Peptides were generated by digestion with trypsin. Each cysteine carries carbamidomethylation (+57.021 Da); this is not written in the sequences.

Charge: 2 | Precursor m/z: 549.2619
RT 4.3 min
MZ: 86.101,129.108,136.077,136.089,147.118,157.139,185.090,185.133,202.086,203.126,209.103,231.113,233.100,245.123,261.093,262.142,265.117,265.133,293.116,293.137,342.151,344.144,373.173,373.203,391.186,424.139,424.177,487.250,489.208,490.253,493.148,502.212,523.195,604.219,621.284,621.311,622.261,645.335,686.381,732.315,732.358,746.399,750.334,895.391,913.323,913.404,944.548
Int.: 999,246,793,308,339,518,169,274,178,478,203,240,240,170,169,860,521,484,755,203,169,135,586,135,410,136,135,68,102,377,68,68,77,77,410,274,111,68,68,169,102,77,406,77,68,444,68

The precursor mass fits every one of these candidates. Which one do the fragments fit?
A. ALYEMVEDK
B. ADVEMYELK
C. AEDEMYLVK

A

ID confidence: 0.99
Labelled peaks: y1 (147.12), y2 (262.14), y3 (391.19), y4 (490.25), y5 (621.28), y6 (750.33), y7 (913.40), b2 (185.13), y2-NH3 (245.12), y3-H2O (373.17), y6-H2O (732.32), y7-H2O (895.39), a2 (157.14), int EM-CO (233.10), int EM (261.09), int YE-CO (265.12), int YE (293.12), int VED (344.14), int EMVE (489.21), imm(Y) (136.08)